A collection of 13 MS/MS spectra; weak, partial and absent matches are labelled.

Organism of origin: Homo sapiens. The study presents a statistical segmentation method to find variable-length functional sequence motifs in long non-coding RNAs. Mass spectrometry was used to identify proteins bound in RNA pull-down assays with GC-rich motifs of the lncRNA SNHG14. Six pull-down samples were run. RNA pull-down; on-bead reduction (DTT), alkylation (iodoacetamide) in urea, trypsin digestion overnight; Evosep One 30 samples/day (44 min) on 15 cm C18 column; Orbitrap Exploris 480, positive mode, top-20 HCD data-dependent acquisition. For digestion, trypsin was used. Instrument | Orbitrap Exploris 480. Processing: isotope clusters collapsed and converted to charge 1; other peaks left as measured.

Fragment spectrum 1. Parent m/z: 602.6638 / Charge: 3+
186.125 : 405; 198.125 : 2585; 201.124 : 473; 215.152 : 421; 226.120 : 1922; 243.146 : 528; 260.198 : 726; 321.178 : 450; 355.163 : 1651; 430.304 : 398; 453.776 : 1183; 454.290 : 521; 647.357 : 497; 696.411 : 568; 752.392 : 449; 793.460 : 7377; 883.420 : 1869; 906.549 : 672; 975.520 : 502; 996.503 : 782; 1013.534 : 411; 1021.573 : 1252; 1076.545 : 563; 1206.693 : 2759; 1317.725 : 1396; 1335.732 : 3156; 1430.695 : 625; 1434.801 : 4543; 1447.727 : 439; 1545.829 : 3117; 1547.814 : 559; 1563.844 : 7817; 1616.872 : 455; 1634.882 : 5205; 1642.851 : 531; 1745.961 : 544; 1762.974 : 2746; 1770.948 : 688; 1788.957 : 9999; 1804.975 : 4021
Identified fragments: GK internal = 186.125, a2 = 215.152, b2-NH3 = 226.120, b2 = 243.146, y2 = 260.198, b3-NH3 = 355.163, y4 = 430.304, y8++ = 453.776, PEHAVL internal = 647.357, y6 = 696.411, y7 = 793.460, b8-NH3 = 883.420, y8 = 906.549, b9-NH3 = 996.503, b9 = 1013.534, y9 = 1021.573, y11 = 1206.693, y12-H2O = 1317.725, y12 = 1335.732, b13-NH3 = 1430.695, y13 = 1434.801, b13 = 1447.727, y14-H2O = 1545.829, y14 = 1563.844, y15-H2O = 1616.872, y15 = 1634.882, b15-NH3 = 1642.851
Ranked matches:
1. [Carbamyl]-KAEVEGKDLPEHAVLK - 80%
2. K[Carbamyl]AEVEGKDLPEHAVLK - 5%
The peaks do not settle the modification site.

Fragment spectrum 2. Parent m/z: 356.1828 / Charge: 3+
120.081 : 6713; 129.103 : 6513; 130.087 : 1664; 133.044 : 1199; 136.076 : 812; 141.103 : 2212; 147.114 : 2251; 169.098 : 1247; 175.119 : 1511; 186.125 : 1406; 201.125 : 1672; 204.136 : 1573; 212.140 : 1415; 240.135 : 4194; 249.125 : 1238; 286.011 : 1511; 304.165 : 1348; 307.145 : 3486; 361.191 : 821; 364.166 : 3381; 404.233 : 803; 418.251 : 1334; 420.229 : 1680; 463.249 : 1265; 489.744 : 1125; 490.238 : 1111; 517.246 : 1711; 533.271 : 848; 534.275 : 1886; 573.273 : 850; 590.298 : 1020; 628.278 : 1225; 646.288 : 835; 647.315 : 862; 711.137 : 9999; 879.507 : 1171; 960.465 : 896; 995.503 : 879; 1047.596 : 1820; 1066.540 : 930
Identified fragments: Imm-F = 120.081, y1-H2O = 129.103, y1-NH3 = 130.087, Imm-C(cam) = 133.044, y1 = 147.114, b2-NH3 = 240.135, y2 = 307.145, b3 = 404.233, y3 = 420.229, y4-NH3 = 517.246, b4 = 533.271, y4 = 534.275, y5-NH3 = 646.288, b5 = 647.315, parent = 1066.540
Ranked matches:
1. [Carbamidomethyl]-AKFENLC[Carbamidomethyl]K - 50%
2. AK[Carbamidomethyl]FENLC[Carbamidomethyl]K - 20%
The peaks do not settle the modification site.

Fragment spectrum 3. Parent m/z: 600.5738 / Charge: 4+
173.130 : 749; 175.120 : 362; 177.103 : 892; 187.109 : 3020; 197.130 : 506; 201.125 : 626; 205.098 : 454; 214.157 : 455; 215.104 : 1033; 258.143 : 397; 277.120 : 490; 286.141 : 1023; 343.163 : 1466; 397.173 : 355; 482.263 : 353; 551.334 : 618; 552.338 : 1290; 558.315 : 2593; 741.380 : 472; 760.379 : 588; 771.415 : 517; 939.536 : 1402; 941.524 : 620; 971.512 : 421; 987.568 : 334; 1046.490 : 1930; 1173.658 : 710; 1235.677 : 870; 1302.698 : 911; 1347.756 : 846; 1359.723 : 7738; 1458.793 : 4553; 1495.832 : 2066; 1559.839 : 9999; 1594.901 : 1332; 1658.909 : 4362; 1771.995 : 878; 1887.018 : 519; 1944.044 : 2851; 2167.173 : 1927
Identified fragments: VT-CO internal = 173.130, y1 = 175.120, a2 = 187.109, VT internal = 201.125, b2 = 215.104, IGD internal = 286.141, b3 = 343.163, b7 = 741.380, y13-H2O++ = 771.415, y9 = 1173.658, y10 = 1302.698, y11 = 1359.723, y12 = 1458.793, y13 = 1559.839, y14 = 1658.909, y15 = 1771.995, y16 = 1887.018, y17 = 1944.044, y19-H2O = 2167.173
Ranked matches:
1. DVQIGDIVTVGEC[Carbamidomethyl]RPLSK[Carbamidomethyl]TVR - 65%

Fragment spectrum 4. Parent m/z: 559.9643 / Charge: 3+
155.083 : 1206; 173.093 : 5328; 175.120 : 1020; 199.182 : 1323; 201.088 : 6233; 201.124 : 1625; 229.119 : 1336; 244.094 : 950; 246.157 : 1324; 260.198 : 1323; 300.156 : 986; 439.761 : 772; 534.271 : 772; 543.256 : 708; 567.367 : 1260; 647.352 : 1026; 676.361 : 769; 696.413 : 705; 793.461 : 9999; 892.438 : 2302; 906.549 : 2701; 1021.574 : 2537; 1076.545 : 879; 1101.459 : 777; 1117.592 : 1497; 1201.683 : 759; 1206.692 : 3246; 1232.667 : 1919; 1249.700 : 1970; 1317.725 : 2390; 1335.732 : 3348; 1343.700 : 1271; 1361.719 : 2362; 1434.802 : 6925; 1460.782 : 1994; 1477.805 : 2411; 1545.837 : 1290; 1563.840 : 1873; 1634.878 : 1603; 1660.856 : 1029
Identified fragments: a2 = 173.093, b2 = 201.088, EV-CO internal = 201.124, EV internal = 229.119, y2 = 260.198, b3 = 300.156, PEHAV internal = 534.271, y5 = 567.367, PEHAVL internal = 647.352, y6 = 696.413, y7 = 793.461, y8 = 906.549, y9 = 1021.574, y11-NH3 = 1232.667, y11 = 1249.700, y12-NH3 = 1361.719, y13-NH3 = 1460.782, y13 = 1477.805
Ranked matches:
1. AEVEGK[Carbamyl]DLPEHAVLK - 60%
2. [Carbamyl]-AEVEGKDLPEHAVLK - 25%
The peaks do not settle the modification site.

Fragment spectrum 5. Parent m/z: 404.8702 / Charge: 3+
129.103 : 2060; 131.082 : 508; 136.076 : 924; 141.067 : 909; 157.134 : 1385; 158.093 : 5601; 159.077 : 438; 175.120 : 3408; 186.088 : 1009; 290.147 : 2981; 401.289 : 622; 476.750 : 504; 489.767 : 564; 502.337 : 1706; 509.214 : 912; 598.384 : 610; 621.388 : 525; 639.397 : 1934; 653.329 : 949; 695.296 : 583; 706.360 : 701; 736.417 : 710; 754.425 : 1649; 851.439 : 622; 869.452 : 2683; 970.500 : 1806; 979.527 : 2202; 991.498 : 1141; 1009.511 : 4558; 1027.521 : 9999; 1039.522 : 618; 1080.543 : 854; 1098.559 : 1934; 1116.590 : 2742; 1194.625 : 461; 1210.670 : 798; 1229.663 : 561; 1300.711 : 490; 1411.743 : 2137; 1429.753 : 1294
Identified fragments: nothing assigned
Ranked matches: no confident match

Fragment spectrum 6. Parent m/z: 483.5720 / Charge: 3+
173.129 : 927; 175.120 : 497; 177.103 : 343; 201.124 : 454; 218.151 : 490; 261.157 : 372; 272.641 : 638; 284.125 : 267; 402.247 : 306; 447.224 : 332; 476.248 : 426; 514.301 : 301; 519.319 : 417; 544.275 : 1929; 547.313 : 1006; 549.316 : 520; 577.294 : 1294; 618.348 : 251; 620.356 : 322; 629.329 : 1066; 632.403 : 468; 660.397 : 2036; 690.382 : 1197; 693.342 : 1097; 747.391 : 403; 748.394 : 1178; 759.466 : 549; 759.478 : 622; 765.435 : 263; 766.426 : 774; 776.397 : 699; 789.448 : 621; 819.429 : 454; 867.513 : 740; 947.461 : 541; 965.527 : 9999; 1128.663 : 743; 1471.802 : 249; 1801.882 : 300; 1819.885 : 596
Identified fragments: y2 = 261.157, y5++ = 272.641, y4 = 447.224, y5 = 544.275, b6 = 629.329, b7 = 776.397
Ranked matches:
1. [Carbamidomethyl]-KGTVEGFEPADNK - 15%
2. K[Carbamidomethyl]GTVEGFEPADNK - 15%
The peaks do not settle the modification site.

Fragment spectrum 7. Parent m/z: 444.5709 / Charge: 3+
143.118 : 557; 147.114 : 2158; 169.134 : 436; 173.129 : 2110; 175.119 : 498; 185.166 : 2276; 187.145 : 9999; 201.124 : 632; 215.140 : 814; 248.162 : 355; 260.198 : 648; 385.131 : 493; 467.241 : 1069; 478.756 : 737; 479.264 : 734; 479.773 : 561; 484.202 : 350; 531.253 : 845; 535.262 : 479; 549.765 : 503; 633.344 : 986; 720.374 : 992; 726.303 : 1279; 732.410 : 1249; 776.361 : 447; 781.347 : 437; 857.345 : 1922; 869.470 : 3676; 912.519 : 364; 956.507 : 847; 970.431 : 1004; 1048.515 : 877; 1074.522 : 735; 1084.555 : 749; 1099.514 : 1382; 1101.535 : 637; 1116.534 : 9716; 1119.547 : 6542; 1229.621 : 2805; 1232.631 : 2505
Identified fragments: y1 = 147.114, a2 = 185.166, y7++ = 467.241, y5 = 720.374, y8 = 1048.515, y9-H2O = 1101.535, y9 = 1119.547, y10 = 1232.631
Ranked matches:
1. VIADNVK[Carbamidomethyl]DWSK - 70%

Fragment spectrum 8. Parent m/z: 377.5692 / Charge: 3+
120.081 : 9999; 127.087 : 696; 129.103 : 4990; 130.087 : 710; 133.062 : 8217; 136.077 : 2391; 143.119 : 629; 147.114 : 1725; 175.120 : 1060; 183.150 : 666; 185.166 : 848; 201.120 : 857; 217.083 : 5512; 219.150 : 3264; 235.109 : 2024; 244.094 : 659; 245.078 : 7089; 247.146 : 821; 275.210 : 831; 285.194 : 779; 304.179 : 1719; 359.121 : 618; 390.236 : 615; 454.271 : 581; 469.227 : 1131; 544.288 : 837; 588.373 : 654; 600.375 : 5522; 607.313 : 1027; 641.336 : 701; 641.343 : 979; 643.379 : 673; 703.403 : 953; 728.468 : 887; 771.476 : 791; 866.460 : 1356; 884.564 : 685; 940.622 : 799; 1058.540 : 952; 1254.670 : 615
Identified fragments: Imm-F = 120.081, y1-H2O = 129.103, y1-NH3 = 130.087, y1 = 147.114, a2 = 219.150, b2 = 247.146, y2 = 275.210, y3 = 390.236, PIDK internal = 454.271, y5 = 600.375, y6 = 771.476, y7 = 884.564
Ranked matches:
1. FVIK[Carbamyl]PIDKK - 80%

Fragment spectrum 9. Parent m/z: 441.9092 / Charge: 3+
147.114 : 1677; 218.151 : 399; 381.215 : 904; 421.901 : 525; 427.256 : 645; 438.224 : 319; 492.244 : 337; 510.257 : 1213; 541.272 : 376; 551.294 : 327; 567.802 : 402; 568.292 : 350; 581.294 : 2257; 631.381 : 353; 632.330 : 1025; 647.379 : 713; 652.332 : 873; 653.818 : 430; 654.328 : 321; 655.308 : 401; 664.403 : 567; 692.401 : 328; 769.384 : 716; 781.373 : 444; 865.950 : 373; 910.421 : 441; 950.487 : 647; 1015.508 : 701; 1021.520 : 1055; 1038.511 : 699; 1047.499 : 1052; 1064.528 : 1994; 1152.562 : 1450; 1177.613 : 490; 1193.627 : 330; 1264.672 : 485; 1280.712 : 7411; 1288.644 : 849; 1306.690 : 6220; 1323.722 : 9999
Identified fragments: y1 = 147.114, y5 = 632.330, a5 = 664.403, b5 = 692.401, y6 = 769.384, b7 = 950.487, b8-NH3 = 1047.499, b8 = 1064.528, b9 = 1177.613, parent = 1323.722
Ranked matches:
1. RLNK[Carbamyl]HEENLK - 50%
2. [Carbamyl]-RLNKHEENLK - 30%
The peaks do not settle the modification site.

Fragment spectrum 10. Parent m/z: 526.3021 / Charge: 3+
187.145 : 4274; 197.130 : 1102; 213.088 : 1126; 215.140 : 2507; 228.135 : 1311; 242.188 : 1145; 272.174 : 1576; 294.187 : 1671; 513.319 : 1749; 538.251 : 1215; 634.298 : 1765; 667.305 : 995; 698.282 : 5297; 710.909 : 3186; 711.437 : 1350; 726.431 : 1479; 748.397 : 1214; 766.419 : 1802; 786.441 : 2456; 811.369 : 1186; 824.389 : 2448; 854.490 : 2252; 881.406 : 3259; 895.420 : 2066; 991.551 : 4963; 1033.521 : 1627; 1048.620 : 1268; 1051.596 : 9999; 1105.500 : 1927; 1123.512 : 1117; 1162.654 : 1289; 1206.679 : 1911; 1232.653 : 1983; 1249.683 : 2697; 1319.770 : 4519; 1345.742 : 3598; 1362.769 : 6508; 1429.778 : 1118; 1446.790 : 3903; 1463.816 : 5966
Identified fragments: a2 = 187.145, b2-H2O = 197.130, b2 = 215.140, VQ internal = 228.135, y2 = 272.174, y4 = 513.319, y6 = 726.431, y7 = 854.490, y8 = 991.551, y9 = 1162.654, y10-NH3 = 1232.653, y10 = 1249.683, y11-NH3 = 1345.742, y11 = 1362.769, y12-NH3 = 1446.790, y12 = 1463.816
Ranked matches:
1. ITLSK[Carbamyl]HQNVQLPR - 85%
Modifications: carbamylation on K5
Mass error: -0.0 ppm
Explained intensity: 46%

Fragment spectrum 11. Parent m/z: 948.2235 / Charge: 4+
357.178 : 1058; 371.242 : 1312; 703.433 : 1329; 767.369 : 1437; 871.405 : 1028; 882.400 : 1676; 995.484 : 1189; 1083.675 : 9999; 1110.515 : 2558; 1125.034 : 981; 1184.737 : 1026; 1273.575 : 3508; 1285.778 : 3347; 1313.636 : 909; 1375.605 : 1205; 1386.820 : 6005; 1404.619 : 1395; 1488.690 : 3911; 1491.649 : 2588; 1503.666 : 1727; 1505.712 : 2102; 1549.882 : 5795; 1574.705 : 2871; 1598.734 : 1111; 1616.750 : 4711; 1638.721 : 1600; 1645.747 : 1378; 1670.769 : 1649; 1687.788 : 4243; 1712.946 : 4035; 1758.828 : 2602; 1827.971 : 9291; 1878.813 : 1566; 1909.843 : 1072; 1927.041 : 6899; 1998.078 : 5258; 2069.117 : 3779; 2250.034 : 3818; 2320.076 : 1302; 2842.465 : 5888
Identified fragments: b3 = 357.178, y3 = 371.242, y6 = 703.433, y10 = 1083.675, y12 = 1285.778, y13 = 1386.820, y14 = 1549.882, y15 = 1712.946, y16 = 1827.971, y17 = 1927.041, y18 = 1998.078, y19 = 2069.117
Ranked matches:
1. INEAFIEM[Carbamidomethyl]ATTEDAQAAVDYYTTTPALVFGKPVR - 15%
2. INEAFIE[Carbamidomethyl]MATTEDAQAAVDYYTTTPALVFGKPVR - 5%
3. INEAFIEMATTE[Carbamidomethyl]DAQAAVDYYTTTPALVFGKPVR - 5%
4. INEAFIEMATTED[Carbamidomethyl]AQAAVDYYTTTPALVFGKPVR - 5%
The peaks do not settle the modification site.

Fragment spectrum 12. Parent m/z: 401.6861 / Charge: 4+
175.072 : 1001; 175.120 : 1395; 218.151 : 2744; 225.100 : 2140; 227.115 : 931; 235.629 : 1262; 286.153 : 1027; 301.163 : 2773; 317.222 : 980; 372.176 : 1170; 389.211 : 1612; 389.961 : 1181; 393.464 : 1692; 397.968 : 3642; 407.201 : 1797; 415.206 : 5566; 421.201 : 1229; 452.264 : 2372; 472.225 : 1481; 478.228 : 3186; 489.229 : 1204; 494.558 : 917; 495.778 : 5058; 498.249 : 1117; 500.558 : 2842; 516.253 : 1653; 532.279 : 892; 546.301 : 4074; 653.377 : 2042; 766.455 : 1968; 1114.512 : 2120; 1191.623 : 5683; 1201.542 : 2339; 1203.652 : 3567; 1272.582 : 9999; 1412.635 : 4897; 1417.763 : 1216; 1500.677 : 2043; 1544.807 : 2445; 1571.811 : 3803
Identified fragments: b2 = 175.072, y1 = 175.120, y2-H2O = 286.153, y4 = 478.228, y12-NH3 = 1412.635
Ranked matches:
1. SSRASHFQ[Deamidated]SHSSER - 35%
2. SSRASHFQSHSSER at M+1 - 25%
A deamidated peptide is hard to tell from a heavier isotope of the unmodified one.

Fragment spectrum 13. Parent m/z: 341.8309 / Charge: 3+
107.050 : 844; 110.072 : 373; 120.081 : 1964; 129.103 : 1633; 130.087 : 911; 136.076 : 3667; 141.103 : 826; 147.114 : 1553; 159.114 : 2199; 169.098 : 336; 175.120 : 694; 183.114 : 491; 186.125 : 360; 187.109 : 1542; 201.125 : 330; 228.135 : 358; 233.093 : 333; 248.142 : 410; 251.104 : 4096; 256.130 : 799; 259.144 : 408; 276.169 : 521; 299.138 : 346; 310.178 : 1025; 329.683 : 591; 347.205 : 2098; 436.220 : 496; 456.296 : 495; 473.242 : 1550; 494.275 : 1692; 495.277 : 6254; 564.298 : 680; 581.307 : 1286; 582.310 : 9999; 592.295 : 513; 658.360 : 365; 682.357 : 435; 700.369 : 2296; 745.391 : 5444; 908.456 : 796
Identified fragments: y1-H2O = 129.103, y1-NH3 = 130.087, Imm-Y = 136.076, y1 = 147.114, a2 = 251.104, y2 = 310.178, y4++ = 329.683, YSK[Carbamidomethyl] internal = 436.220, y3 = 473.242, y4 = 658.360, y5 = 745.391, y6 = 908.456
Ranked matches:
1. DYSK[Carbamidomethyl]YYK - 90%
Modifications: carbamidomethylation on K4
Mass error: -0.0 ppm
Explained intensity: 36%